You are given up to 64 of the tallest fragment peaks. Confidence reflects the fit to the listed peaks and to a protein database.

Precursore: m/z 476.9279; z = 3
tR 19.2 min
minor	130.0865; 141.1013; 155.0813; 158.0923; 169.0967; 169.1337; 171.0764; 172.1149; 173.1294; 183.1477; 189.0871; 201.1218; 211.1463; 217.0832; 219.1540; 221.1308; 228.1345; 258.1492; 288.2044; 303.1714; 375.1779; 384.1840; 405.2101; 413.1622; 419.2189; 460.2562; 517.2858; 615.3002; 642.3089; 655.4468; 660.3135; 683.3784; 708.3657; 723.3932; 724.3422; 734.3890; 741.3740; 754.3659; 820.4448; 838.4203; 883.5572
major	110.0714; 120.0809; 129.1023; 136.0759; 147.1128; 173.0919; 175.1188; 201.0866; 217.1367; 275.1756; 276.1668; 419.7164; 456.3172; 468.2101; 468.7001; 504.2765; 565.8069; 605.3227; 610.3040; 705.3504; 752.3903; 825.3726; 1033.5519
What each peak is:
110.0714 imm. H
158.0923 y(1)-NH3
175.1188 y(1)
228.1345 b(2)
517.2858 y(10)++
565.8069 y(11)++
610.3040 y(6)
723.3932 y(7)
1033.5519 y(10)
Leading candidate: VQAPPNVIGSHGPR
Match confidence: 90%
Close rivals: none found
Cleavages seen: 6 of 13
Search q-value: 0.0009
From protein: Hemicentin 2 (HMCN2, E1B9K4)
Position in protein: 3580-3593
Organism: Bos taurus
Observed mass: 1427.762 Da
Residues the ladder does not order: V1-Q2, P5-V7, G9-P13
Likely co-fragmented peptide: AEFTVETR [z=2] - b(2) 201.0866, y(2) 276.1668, y(3) 405.2101, y(4) 504.2765, y(5) 605.3227, y(6) 752.3903

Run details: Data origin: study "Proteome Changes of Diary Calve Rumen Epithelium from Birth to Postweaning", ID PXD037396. The biological source of the sample is Bos taurus. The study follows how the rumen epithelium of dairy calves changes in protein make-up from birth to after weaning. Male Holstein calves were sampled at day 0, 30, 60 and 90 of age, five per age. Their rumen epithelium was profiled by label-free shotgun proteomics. Conditions of this sample: strain: Holstein; material: rumen epithelium. The protease here was trypsin. How were the spectra acquired? On Q Exactive HF, using HCD.